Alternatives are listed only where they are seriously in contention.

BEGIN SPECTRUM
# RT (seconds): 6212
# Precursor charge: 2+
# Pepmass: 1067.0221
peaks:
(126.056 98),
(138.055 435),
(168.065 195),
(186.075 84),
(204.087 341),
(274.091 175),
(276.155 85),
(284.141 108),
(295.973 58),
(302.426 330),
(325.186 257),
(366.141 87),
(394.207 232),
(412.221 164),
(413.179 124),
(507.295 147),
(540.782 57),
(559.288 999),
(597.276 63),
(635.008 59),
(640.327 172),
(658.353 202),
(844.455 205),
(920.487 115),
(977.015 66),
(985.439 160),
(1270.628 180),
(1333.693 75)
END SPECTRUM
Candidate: (+26)-LGQSLDC(cam)NAEVYVVPWEK - fairly confident
Bond coverage: 9 of 17; Source protein: Kininogen-1 (KNG1, P01042); Species: Homo sapiens; Neutral mass: 2132.030 Da
Ion assignments:
y2	276.155
y4	559.288
y5	658.353
y7	920.487
y11	1333.693
b3	325.186
b4	412.221
b6	640.327
b9	985.439
b4-H2O	394.207
b5-H2O	507.295
int. PW	284.141
int. PWE	413.179

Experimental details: Taxon: Homo sapiens. The digestion used trypsin. The peptide ions were fragmented by HCD; the mass spectrometer was Q Exactive HF-X.